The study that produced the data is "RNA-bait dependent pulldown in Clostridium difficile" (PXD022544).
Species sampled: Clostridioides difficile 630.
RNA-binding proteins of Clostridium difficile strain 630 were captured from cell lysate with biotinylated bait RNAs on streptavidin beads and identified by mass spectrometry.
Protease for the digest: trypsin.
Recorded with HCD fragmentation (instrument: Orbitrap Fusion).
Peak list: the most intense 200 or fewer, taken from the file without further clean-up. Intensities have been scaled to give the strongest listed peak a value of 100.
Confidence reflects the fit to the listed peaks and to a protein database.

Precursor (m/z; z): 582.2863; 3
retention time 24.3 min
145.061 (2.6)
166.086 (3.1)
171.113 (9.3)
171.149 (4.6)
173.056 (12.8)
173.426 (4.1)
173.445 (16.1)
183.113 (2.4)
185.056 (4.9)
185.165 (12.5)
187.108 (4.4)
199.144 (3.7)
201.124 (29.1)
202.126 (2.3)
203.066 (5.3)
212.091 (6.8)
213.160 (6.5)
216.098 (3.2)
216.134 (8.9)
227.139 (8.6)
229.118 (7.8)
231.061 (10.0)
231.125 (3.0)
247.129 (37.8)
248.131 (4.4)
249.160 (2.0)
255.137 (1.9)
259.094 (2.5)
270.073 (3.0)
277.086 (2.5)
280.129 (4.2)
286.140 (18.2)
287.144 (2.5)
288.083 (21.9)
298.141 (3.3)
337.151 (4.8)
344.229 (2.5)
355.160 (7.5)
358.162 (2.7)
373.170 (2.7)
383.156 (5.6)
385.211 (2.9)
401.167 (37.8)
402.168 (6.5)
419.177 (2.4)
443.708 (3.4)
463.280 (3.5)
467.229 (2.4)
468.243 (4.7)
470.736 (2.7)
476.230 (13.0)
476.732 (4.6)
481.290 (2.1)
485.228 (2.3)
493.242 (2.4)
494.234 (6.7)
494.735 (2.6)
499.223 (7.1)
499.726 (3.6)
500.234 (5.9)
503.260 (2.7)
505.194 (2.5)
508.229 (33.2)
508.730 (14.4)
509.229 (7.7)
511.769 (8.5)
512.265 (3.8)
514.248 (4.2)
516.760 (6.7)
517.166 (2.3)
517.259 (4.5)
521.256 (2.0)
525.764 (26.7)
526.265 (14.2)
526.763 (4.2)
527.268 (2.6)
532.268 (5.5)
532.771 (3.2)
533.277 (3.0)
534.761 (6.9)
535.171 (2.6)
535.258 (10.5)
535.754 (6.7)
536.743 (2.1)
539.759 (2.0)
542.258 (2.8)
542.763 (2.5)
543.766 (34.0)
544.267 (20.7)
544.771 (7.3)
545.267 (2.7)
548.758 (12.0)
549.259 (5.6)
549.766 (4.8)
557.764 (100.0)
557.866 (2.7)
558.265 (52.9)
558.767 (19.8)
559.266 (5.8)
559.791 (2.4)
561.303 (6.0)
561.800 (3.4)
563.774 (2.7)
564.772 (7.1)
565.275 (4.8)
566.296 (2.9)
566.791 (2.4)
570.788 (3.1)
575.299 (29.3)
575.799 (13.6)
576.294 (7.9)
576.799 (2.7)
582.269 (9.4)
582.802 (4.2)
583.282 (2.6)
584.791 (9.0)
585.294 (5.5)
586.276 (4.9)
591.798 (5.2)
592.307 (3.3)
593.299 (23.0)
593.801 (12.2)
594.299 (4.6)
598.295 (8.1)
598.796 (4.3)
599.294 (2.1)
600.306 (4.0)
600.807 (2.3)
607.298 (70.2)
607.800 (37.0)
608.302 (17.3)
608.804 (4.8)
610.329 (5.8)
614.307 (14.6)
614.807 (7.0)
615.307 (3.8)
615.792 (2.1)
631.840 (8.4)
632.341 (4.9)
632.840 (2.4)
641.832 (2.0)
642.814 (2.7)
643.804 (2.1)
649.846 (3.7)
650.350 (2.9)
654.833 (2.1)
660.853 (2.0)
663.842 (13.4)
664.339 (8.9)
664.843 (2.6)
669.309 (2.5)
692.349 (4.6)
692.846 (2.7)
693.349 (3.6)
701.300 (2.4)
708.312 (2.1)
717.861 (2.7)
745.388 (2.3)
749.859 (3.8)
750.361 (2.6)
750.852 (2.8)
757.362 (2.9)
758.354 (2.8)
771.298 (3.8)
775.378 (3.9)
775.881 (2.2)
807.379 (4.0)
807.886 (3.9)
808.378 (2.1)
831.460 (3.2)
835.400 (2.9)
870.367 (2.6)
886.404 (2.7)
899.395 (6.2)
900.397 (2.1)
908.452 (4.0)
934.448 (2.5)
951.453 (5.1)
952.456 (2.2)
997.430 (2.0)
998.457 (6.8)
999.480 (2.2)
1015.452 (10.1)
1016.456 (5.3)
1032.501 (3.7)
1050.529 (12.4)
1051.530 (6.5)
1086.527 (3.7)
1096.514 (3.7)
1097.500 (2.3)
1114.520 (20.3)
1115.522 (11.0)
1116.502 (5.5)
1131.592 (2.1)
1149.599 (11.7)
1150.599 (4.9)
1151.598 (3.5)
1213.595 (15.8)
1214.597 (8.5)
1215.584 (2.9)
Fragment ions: b9++ (557.76), b10++ (607.30), b9++ 13C (558.27), y2 (247.13), y4-H2O (401.17), b10++ 13C (607.80), b8++ (508.23), b5-NH3 (593.30), internal GDD (288.08), b9 (1114.52), b9++ 13C2 (558.77), internal LGD (286.14), b10++ 13C2 (608.30), b10 (1213.60), b8++ 13C (508.73), b11++ (663.84), internal GD (173.06), internal VL-CO (185.17), b9-H2O++ (548.76), b9 13C (1115.52), b8 (1015.45), internal DD (231.06), internal LG (171.11), b11++ 13C (664.34), b2 (216.13), b10 13C (1214.60), b10-H2O++ (598.30), y2-H2O (229.12), b8++ 13C2 (509.23), b8-H2O++ (499.22), y4-H2O 13C (402.17), internal VL (213.16), b9++ 13C3 (559.27), b5 (610.33), b9-H2O++ 13C (549.26), y5 (532.27), internal DD-CO (203.07), b8 13C (1016.46), b8-CH4SO (951.45), b9-H2O++ 13C2 (549.77), b10++ 13C3 (608.80), b5-NH3 13C (594.30), b12++ (692.35), internal VV-CO (171.15), y2 13C (248.13), b10-H2O++ 13C (598.80), y5-H2O (514.25), b14++ (807.38), b14++ 13C (807.89), b13++ (749.86), b9-H2O (1096.51), a9 (1086.53), internal VV (199.14), b12++ 13C2 (693.35), b8-H2O++ 13C (499.73), b4-H2O (463.28), b7++ (443.71), internal VLGD (385.21), b6 (757.36), b12++ 13C (692.85), b7 (886.40), internal EEV (358.16), b11++ 13C2 (664.84), internal GD-CO (145.06), b13++ 13C (750.36), internal EM[Oxidation]EE (535.17), internal EE (259.09), internal M[Oxidation]EEV (505.19), b3 (344.23), internal EM[Oxidation] (277.09), internal LGD 13C (287.14), y4 (419.18), b9-NH3 (1097.50), b8-CH4SO 13C (952.46), b10-H2O++ 13C2 (599.29), b11-H2O++ (654.83), b4 (481.29), b8-H2O (997.43)
Suggested sequence: SKKHEM[Oxidation]EEVVLGDDI
P(correct): 99%
Modifications: oxidation on M6
Backbone bonds with an ion: 13 of 14
From protein: Glycerol-3-phosphate dehydrogenase [NAD(P)+] (gpsA, Q182W5)
Species: Clostridioides difficile
Observed mass: 1743.837 Da